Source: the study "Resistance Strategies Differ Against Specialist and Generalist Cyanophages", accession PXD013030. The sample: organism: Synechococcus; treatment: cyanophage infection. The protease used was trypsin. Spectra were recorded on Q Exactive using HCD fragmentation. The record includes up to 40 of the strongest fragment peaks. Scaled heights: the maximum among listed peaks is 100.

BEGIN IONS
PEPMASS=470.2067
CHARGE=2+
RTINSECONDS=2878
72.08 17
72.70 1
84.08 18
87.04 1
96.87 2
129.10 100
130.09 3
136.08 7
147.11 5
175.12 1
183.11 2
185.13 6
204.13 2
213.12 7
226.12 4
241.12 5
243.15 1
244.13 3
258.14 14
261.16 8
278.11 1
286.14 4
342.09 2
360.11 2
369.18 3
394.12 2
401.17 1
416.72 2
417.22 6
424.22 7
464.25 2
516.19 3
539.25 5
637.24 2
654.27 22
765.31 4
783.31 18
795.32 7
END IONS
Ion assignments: y1 147.11; y2 261.16; y3 424.22; y4 539.25; y5 654.27; y6 783.31; b2 286.14; b3 401.17; b4 516.19; y1-NH3 130.09; y2-H2O 243.15; y2-NH3 244.13; y5-NH3 637.24; y6-H2O 765.31; a1 129.10; a2 258.14; internal-YN 278.11; internal-EDD-H2O 342.09; internal-EDD 360.11; internal-DDY 394.12; immonium V 72.08; immonium K-NH3 84.08; immonium Y 136.08
Leading candidate: (cam)-VEDDYNK
Probability correct: 85%
Modifications: carbamidomethylation on the N-terminus
Molecular formula: C39H58N10O17
Theoretical neutral mass: 938.3981 Da
Share of listed intensity explained: 83%
Bonds covered: 6 of 6
Observed mass: 938.399 Da
Order taken from the database: none